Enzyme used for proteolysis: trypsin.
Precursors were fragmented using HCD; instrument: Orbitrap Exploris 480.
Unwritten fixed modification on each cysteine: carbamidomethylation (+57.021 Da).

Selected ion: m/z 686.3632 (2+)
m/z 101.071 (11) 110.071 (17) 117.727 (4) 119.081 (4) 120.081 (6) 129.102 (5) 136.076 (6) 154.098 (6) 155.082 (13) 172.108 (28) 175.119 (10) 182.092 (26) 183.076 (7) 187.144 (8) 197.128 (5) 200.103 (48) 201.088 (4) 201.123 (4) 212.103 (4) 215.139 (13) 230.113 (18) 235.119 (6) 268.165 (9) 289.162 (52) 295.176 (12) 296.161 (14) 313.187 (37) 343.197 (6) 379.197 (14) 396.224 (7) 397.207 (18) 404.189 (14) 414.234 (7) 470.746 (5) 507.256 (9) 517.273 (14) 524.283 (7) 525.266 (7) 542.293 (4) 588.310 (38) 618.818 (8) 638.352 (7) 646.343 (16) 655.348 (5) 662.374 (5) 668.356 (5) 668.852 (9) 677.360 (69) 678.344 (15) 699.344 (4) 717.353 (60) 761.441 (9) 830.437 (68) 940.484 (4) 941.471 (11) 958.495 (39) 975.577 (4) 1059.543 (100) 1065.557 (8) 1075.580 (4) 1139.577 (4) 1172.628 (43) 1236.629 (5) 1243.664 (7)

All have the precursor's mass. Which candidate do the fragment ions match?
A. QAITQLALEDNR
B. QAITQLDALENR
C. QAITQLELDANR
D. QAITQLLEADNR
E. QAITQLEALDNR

Select E (QAITQLEALDNR). Series b and y, matched ions: 13 for A, 12 for B, 13 for C, 13 for D and 15 for E.

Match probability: 99%
Ions assigned:
ion	m/z
y9+	1059.54
p-H2O++	677.36
y7+	830.44
y6+	717.35
y2+	289.16
b2+	200.10
y10+	1172.63
y8+	958.50
y5+	588.31
b3+	313.19
a2+	172.11
b2-H2O+	182.09
b4-NH3+	397.21
TQ internal	230.11
b3-NH3+	296.16
y4+	517.27
y3+	404.19
IT internal	215.14
b3-H2O+	295.18
y8-NH3+	941.47
a1+	101.07
y1+	175.12
IT-CO internal	187.14
b10-H2O+	1065.56
b4-H2O+	396.22
b2-NH3+	183.08
b5-NH3+	525.27
b4+	414.23
y11+	1243.66
b6-NH3+	638.35
b5-H2O+	524.28
ITQ internal	343.20
y8-H2O++	470.75
IT-H2O internal	197.13
EA internal	201.09
y8-H2O+	940.48
y6-H2O+	699.34
TQ-H2O internal	212.10
b5+	542.29